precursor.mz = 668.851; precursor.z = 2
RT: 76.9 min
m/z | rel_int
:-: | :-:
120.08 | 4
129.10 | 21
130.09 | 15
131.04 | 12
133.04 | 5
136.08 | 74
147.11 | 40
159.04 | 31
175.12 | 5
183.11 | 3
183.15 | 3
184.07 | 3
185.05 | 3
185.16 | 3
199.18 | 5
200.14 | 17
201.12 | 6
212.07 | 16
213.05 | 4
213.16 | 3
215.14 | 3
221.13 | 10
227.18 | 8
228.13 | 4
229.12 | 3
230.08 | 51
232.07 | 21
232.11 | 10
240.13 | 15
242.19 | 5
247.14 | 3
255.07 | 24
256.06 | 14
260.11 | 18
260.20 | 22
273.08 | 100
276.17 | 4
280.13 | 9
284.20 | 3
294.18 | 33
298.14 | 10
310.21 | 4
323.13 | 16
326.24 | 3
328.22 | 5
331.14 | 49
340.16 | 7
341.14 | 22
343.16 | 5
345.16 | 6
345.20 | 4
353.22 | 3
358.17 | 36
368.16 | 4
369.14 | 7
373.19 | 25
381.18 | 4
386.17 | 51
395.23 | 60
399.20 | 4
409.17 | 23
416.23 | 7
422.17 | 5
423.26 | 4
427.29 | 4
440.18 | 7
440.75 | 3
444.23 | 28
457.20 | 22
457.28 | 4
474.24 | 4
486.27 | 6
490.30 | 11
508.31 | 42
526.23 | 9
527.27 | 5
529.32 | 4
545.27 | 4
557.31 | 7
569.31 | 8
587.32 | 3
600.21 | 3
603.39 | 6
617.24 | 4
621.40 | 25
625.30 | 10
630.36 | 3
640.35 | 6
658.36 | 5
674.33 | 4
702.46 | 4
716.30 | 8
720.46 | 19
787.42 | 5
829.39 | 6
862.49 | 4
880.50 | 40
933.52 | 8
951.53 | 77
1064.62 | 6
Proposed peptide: [Carbamyl]-DNIAC[Carbamidomethyl]VILTFK
Confidence: almost certain
Monoisotopic mass: 1335.6857 Da | Backbone bonds with an ion: 10 of 10 | From protein: Glucose-6-phosphate 1-dehydrogenase (G6PD, P11413) | Residues: 228-238
Labelled peaks: 120.08 (F immonium), 129.10 (y1-H2O), 130.09 (y1-NH3), 131.04 (a1), 133.04 (C(cam) immonium), 147.11 (y1), 159.04 (b1), 185.16 (internal VI-CO), 199.18 (internal IL-CO), 200.14 (internal NI-CO), 213.16 (internal VI), 215.14 (internal LT), 227.18 (internal IL), 228.13 (internal NI), 232.07 (internal AC[Carbamidomethyl]), 232.11 (internal C[Carbamidomethyl]V-CO), 255.07 (b2-H2O), 256.06 (b2-NH3), 260.11 (internal C[Carbamidomethyl]V), 273.08 (b2), 276.17 (y2-H2O), 294.18 (y2), 310.21 (internal ILT-H2O), 326.24 (internal VIL), 328.22 (internal ILT), 331.14 (internal AC[Carbamidomethyl]V), 345.16 (internal IAC[Carbamidomethyl]), 358.17 (a3), 368.16 (b3-H2O), 369.14 (b3-NH3), 373.19 (internal C[Carbamidomethyl]VI), 386.17 (b3), 395.23 (y3), 427.29 (internal VILT), 440.18 (b4-NH3), 440.75 (y7++), 444.23 (internal IAC[Carbamidomethyl]V), 457.20 (b4), 486.27 (internal C[Carbamidomethyl]VIL), 490.30 (y4-H2O), 508.31 (y4), 600.21 (b5-NH3), 603.39 (y5-H2O), 617.24 (b5), 621.40 (y5), 702.46 (y6-H2O), 716.30 (b6), 720.46 (y6), 829.39 (b7), 862.49 (y7-H2O), 880.50 (y7), 933.52 (y8-H2O), 951.53 (y8), 1064.62 (y9)

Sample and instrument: The specimen is from Homo sapiens. The sample: clinical group: histologically normal; time: adult; material: CD4+ T cells; extract: basic reversed-phase peptide fractionation; method: basic reversed-phase fractionation, LTQ Orbitrap Elite; fraction: 01. Cleaved with trypsin. Peptides were fragmented with HCD.